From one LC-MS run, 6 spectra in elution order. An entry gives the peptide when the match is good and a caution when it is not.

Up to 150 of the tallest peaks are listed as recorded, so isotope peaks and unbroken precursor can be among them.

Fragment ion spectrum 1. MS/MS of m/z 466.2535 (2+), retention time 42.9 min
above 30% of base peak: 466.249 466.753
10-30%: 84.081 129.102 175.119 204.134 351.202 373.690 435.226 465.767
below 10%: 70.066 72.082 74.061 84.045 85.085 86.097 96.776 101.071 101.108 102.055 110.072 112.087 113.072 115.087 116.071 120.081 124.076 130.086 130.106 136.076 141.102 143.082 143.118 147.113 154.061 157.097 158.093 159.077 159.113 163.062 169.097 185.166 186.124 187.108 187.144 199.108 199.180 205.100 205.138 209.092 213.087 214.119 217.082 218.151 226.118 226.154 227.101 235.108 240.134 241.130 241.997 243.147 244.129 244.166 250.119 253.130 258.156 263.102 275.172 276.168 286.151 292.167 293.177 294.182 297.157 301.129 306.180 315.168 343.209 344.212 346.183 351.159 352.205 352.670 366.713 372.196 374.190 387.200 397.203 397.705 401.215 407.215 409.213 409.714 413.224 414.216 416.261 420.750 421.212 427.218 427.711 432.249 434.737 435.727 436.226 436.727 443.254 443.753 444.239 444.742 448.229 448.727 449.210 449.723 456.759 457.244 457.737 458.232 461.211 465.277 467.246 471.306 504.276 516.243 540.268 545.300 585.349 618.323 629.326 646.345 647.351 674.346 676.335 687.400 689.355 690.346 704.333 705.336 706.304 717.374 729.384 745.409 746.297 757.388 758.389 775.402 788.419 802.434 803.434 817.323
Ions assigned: 175.119 y1; 416.261 y3; 545.300 y4; 674.346 y5; 258.156 b2; 387.200 b3; 516.243 b4; 629.326 b5; 315.168 b5^2; 757.388 b6; 158.093 y1-NH3; 286.151 y2-NH3; 407.215 y6-NH3^2; 241.130 b2-NH3; 74.061 a1; 729.384 a6; 457.244 precursor-H2O^2; 457.737 precursor-NH3^2; 466.249 precursor^2; 84.045 imm. E-H2O; 86.097 imm. L/I; 101.071 imm. Q; 102.055 imm. E; 112.087 imm. R-NH3; 466.753 precursor^2 isotope; 758.389 b6 isotope
Match: TRET[+27.9949]IQR
Match probability: 60%
Lower-ranked matches: none

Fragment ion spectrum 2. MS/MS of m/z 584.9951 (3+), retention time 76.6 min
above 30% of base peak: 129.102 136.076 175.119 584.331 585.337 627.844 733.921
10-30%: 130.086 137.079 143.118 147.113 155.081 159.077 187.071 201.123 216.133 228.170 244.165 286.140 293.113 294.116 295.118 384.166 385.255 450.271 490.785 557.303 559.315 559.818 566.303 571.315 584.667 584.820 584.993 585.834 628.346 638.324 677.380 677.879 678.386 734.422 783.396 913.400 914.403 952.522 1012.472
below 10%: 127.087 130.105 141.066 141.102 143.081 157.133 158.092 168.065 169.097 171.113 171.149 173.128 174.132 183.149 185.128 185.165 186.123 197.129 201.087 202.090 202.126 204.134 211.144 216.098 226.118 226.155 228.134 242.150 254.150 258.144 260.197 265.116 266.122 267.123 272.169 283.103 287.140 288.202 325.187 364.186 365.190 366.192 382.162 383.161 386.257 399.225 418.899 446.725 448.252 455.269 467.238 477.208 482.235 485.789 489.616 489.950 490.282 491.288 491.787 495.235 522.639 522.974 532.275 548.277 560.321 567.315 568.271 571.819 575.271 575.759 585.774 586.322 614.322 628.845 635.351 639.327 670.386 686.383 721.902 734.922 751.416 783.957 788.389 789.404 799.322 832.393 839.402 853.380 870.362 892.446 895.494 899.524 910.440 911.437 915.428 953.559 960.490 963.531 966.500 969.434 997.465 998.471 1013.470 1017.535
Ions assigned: 175.119 y1; 614.322 y6; 490.785 y9^2; 559.315 y10^2; 627.844 y11^2; 677.380 y12^2; 733.921 y13^2; 489.616 y13^3; 522.639 y14^3; 187.071 b2; 286.140 b3; 399.225 b4; 635.351 b6; 158.092 y1-NH3; 963.531 y9-NH3; 159.077 a2; 258.144 a3; 228.134 int(GVA); 254.150 int(PGV); 325.187 int(PGVA); 287.140 b3 isotope; 489.950 y13^3 isotope; 490.282 y13^3 2nd isotope; 491.288 y9^2 isotope; 491.787 y9^2 2nd isotope; 522.974 y14^3 isotope; 559.818 y10^2 isotope; 560.321 y10^2 2nd isotope; 628.346 y11^2 isotope; 628.845 y11^2 2nd isotope; 677.879 y12^2 isotope; 678.386 y12^2 2nd isotope; 734.422 y13^2 isotope; 734.922 y13^2 2nd isotope
Match: DAVLVHHPLRPGVADR isolated at M+1
Match probability: 99%
Lower-ranked matches: none
Modifications: none

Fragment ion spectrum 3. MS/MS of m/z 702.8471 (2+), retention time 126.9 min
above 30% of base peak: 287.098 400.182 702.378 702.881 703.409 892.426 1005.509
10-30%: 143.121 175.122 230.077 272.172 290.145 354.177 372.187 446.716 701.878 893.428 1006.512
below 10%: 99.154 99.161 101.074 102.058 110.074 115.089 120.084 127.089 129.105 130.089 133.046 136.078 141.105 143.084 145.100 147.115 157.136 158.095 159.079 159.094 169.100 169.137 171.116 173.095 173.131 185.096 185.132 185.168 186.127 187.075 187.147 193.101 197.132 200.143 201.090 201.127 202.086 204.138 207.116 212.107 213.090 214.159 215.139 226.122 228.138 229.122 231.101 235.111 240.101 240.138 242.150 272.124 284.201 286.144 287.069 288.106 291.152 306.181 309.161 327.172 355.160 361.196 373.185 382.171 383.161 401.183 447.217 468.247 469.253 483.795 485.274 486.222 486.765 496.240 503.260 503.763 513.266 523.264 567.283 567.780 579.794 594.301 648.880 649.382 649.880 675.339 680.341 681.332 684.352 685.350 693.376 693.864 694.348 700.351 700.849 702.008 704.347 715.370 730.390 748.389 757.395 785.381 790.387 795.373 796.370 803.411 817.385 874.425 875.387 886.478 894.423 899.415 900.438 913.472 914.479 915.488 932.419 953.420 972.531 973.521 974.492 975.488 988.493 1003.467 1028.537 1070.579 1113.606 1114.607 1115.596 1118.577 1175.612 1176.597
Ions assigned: 523.264 y4; 594.301 y5; 681.332 y6; 795.373 y7; 892.426 y8; 446.716 y8^2; 1005.509 y9; 503.260 y9^2; 1175.612 y11; 230.077 b2; 287.098 b3; 400.182 b4; 513.266 b5; 988.493 y9-NH3; 579.794 y11-NH3^2; 382.171 b4-H2O; 372.187 a4; 485.274 a5; 401.183 b4 isotope; 447.217 y8^2 isotope; 503.763 y9^2 isotope; 796.370 y7 isotope; 893.428 y8 isotope; 894.423 y8 2nd isotope; 1006.512 y9 isotope
Match: [+57.0215]-GDGILPNSASFNR
Match probability: 50%
Lower-ranked matches: GD[+57.0215]GILPNSASFNR [20%]

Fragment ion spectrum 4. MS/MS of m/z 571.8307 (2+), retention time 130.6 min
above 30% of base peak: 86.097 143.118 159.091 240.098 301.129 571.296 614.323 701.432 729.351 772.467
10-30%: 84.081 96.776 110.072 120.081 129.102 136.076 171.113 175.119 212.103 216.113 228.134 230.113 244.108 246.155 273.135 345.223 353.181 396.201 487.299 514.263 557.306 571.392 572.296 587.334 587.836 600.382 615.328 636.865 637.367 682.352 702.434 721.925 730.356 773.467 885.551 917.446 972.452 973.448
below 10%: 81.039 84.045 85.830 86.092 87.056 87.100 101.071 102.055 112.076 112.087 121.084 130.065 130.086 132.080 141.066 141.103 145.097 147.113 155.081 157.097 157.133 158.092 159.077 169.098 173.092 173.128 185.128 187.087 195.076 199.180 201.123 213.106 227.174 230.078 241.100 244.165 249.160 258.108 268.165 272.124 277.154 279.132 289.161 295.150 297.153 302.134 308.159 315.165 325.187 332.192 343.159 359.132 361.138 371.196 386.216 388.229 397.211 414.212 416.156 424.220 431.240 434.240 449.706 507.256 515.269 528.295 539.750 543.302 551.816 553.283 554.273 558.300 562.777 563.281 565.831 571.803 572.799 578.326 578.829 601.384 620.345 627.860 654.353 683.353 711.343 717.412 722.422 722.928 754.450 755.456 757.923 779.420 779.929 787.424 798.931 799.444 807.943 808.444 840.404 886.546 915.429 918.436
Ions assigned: 175.119 y1; 289.161 y2; 388.229 y3; 487.299 y4; 600.382 y5; 701.432 y6; 772.467 y7; 885.551 y8; 258.108 b2; 371.196 b3; 158.092 y1-NH3; 754.450 y7-H2O; 240.098 b2-H2O; 353.181 b3-H2O; 424.220 b4-H2O; 159.077 a1; 230.113 a2; 86.097 imm. L/I; 87.056 imm. N; 112.087 imm. R-NH3; 87.100 imm. L/I isotope; 241.100 b2-H2O isotope; 601.384 y5 isotope; 702.434 y6 isotope; 755.456 y7-H2O isotope; 773.467 y7 isotope
Match: E[+57.0215]ALATLVVNR
Match probability: 35%
Lower-ranked matches: [+57.0215]-EALATLVVNR [10%]

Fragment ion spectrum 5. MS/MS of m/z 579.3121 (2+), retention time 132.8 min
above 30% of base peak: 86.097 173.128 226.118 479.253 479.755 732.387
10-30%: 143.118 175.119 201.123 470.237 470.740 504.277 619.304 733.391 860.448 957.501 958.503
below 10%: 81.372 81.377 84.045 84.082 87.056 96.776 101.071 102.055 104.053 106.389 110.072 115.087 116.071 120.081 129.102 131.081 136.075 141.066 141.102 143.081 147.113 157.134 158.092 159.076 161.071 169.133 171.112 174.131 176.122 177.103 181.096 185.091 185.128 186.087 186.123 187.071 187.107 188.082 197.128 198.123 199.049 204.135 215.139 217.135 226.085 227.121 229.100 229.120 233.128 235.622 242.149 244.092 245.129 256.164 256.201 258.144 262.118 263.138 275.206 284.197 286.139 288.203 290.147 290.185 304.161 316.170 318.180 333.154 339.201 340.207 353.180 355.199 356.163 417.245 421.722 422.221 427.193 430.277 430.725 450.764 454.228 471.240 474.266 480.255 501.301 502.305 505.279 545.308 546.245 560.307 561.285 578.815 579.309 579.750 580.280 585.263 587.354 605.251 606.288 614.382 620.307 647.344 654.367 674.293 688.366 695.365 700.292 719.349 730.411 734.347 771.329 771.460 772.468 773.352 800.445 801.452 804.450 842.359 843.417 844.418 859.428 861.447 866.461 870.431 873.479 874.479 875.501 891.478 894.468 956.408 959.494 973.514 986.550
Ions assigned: 175.119 y1; 304.161 y2; 417.245 y3; 504.277 y4; 619.304 y5; 732.387 y6; 860.448 y7; 430.725 y7^2; 957.501 y8; 479.253 y8^2; 201.123 b2; 158.092 y1-NH3; 843.417 y7-NH3; 421.722 y7-H2O^2; 470.740 y8-NH3^2; 173.128 a2; 579.309 precursor^2; 198.123 int(PQ-CO); 226.118 int(PQ); 229.120 int(ID); 242.149 int(QI); 339.201 int(LPQ); 454.228 int(PQID); 84.045 imm. E-H2O; 86.097 imm. L/I; 101.071 imm. Q; 102.055 imm. E; 174.131 a2 isotope; 176.122 y1 isotope; 227.121 int(PQ) isotope; 340.207 int(LPQ) isotope; 422.221 y7-H2O^2 isotope; 471.240 y8-NH3^2 isotope; 479.755 y8^2 isotope; 480.255 y8^2 2nd isotope; 505.279 y4 isotope; 620.307 y5 isotope; 733.391 y6 isotope; 844.418 y7-NH3 isotope; 861.447 y7 isotope; 958.503 y8 isotope
Match: SLPQIDSLER
Match probability: 99%
Lower-ranked matches: none
Modifications: none | Peptide ends: one end was not made by the enzyme

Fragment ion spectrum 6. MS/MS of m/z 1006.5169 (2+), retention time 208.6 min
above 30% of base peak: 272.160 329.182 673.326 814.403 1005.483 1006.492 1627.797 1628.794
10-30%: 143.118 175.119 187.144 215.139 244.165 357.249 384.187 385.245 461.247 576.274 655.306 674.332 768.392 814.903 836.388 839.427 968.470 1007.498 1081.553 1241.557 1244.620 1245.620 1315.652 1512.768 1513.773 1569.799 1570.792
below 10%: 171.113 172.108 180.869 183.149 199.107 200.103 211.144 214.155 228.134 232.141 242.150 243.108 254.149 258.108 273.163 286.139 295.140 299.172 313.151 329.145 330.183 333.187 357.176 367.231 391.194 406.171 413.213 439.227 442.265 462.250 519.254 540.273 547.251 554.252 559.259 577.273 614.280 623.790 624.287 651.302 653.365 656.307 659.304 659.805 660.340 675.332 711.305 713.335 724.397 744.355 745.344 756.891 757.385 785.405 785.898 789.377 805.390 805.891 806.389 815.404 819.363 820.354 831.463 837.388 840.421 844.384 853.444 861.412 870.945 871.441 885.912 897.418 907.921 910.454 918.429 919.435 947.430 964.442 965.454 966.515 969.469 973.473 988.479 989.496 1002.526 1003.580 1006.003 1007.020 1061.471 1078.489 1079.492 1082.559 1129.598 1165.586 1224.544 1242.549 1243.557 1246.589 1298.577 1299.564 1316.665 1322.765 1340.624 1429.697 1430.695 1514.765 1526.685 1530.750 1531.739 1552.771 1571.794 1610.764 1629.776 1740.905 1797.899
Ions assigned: 391.194 y3; 554.252 y4; 655.306 y5; 768.392 y6; 839.427 y7; 968.470 y8; 1081.553 y9; 1244.620 y10; 1315.652 y11; 1429.697 y12; 1530.750 y13; 1627.797 y14; 814.403 y14^2; 870.945 y15^2; 1797.899 y16; 215.139 b2; 272.160 b3; 385.245 b4; 1610.764 y14-NH3; 805.390 y14-H2O^2; 254.149 b3-H2O; 367.231 b4-H2O; 187.144 a2; 244.165 a3; 357.249 a4; 143.118 int(LG-CO); 171.113 int(LG); 183.149 int(LP-CO); 199.107 int(PT); 211.144 int(LP); 295.140 int(PTN-H2O); 313.151 int(PTN); 384.187 int(PTNA); 547.251 int(PTNAY); 660.340 int(PTNAYI); 273.163 b3 isotope; 656.307 y5 isotope; 805.891 y14-H2O^2 isotope; 806.389 y14-H2O^2 2nd isotope; 814.903 y14^2 isotope; 815.404 y14^2 2nd isotope; 871.441 y15^2 isotope; 969.469 y8 isotope; 1082.559 y9 isotope; 1245.620 y10 isotope; 1316.665 y11 isotope; 1430.695 y12 isotope; 1628.794 y14 isotope
Match: TLGLPTNAYIEALTYTRD
Match probability: 99%
Lower-ranked matches: none
Modifications: none | Peptide ends: one end was not made by the enzyme

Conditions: Conditions of this sample: organism: Synechococcus; treatment: cyanophage infection. Digestion: trypsin. Note that the data were acquired on Q Exactive with HCD fragmentation.